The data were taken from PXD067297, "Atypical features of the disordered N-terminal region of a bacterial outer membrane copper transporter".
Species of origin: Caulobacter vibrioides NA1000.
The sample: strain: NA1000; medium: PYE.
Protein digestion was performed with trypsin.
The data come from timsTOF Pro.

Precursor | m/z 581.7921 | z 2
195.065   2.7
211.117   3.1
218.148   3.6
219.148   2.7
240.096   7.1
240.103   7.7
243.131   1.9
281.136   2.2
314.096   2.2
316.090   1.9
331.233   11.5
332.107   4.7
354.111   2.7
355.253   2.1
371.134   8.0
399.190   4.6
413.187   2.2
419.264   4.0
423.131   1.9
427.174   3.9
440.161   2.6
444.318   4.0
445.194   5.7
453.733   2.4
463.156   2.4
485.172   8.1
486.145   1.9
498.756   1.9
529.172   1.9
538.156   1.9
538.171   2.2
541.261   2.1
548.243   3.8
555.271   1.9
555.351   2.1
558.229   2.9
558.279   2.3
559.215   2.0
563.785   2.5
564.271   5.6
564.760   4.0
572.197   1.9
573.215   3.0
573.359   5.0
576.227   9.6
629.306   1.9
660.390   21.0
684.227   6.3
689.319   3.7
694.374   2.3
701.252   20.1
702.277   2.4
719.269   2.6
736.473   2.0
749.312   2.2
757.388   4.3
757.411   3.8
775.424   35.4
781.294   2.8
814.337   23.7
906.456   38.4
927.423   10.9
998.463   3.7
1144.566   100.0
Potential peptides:
- QQMDSELIAK (prob. 99%)
Mods: none | Chemical formula: C48H83N13O18S | Precursor mass error: -0.3 ppm | Bond coverage: 7 of 9 | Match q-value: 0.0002 | From protein: TonB-dependent receptor (CCNA_00210, A0A0H3C4Q2) | Measured neutral mass: 1161.570 Da | Specificity: one end was not made by the enzyme | Order not fixed by the main ion series: A9-K10
Peak assignments:
195.065   2.7 [?]
211.117   3.1 [?]
218.148   3.6 [y2]
219.148   2.7 [?]
240.096   7.1 [b2-17]
240.103   7.7 [?]
243.131   1.9 [EL internal]
281.136   2.2 [?]
314.096   2.2 [DSE-18 internal]
316.090   1.9 [?]
331.233   11.5 [y3]
332.107   4.7 [DSE internal]
354.111   2.7 [?]
355.253   2.1 [?]
371.134   8.0 [b3-17]
399.190   4.6 [?]
413.187   2.2 [?]
419.264   4.0 [?]
423.131   1.9 [?]
427.174   3.9 [?]
440.161   2.6 [?]
444.318   4.0 [y4]
445.194   5.7 [DSEL internal]
453.733   2.4 [y8^2]
463.156   2.4 [?]
485.172   8.1 [b4-18]
486.145   1.9 [?]
498.756   1.9 [?]
529.172   1.9 [?]
538.156   1.9 [?]
538.171   2.2 [?]
541.261   2.1 [?]
548.243   3.8 [?]
555.271   1.9 [?]
555.351   2.1 [y5-18]
558.229   2.9 [?]
558.279   2.3 [?]
559.215   2.0 [?]
563.785   2.5 [?]
564.271   5.6 [?]
564.760   4.0 [?]
572.197   1.9 [?]
573.215   3.0 [?]
573.359   5.0 [y5]
576.227   9.6 [?]
629.306   1.9 [?]
660.390   21.0 [y6]
684.227   6.3 [?]
689.319   3.7 [?]
694.374   2.3 [?]
701.252   20.1 [b6-18]
702.277   2.4 [?]
719.269   2.6 [b6]
736.473   2.0 [?]
749.312   2.2 [?]
757.388   4.3 [?]
757.411   3.8 [y7-18]
775.424   35.4 [y7]
781.294   2.8 [?]
814.337   23.7 [b7-18]
906.456   38.4 [y8]
927.423   10.9 [b8-18]
998.463   3.7 [b9-18]
1144.566   100.0 [?]